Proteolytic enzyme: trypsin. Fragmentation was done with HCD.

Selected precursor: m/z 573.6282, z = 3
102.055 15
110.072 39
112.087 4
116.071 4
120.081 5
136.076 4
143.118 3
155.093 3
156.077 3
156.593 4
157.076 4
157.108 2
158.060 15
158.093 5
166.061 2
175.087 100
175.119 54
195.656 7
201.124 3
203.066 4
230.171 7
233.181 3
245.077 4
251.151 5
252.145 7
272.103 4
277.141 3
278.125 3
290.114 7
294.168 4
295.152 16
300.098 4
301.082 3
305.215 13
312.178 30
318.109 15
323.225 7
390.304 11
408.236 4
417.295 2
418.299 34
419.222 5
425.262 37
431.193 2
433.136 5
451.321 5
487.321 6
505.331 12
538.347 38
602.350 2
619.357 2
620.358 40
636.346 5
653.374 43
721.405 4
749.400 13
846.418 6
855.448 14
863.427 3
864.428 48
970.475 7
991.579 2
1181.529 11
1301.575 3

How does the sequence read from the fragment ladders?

The precursor ion (m/z 573.6282, charge 3+) has a neutral mass of 1717.863 Da.

y ions: C-terminus first, starting mass water plus a proton (19.018):
y1 175.119: +156.101 = R
y2 312.178: +137.059 = H
y3 425.262: +113.084 = L/I
y4 538.347: +113.085 = L/I
y5 653.374: +115.027 = D
y 855.448: +202.074 = a gap consistent with A + M, or D + S
y 970.475: +115.027 = D
y 1301.575: +331.100 = a gap, not read here
Delta (MH+ - last y): 417.30 = L/I with the terminal +304.21

Start at 1.007 (a proton) and follow the b series from the N-terminus:
b1 418.299: +417.292 = L/I with the terminal +304.21
b2 505.331: +87.032 = S
b3 620.358: +115.027 = D
b4 749.400: +129.042 = E
b5 864.428: +115.028 = D
b7 1181.529: +317.101 = a gap consistent with M + W

That gives [TMTpro]-LSDED[202.074]DLLHR; these steps do not settle the rest. Mass does not tell L from I, so L stands for either.

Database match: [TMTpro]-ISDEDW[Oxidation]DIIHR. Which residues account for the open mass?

202.074 = W[Oxidation] (calculated 202.074)
Whole peptide: calculated 1717.860 Da, measured 1717.863.

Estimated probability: 90%
Peak annotations:
mz,ion
102.055,E immonium
110.072,H immonium
112.087,R-NH3 immonium
156.593,y2++
157.108,y1-H2O
158.093,y1-NH3
175.119,y1
203.066,internal SD
245.077,internal DE
251.151,internal IH
290.114,internal DW[Oxidation]-CO
294.168,y2-H2O
295.152,y2-NH3
305.215,whole tag
312.178,y2
318.109,internal DW[Oxidation]
390.304,a1
408.236,y3-NH3
418.299,b1
419.222,y6-H2O++
425.262,y3
431.193,internal W[Oxidation]DI
433.136,internal DW[Oxidation]D
487.321,b2-H2O
505.331,b2
538.347,y4
602.350,b3-H2O
620.358,b3
636.346,y5-NH3
653.374,y5
721.405,a4
749.400,b4
846.418,b5-H2O
855.448,y6
864.428,b5
970.475,y7
1181.529,b7
1301.575,y10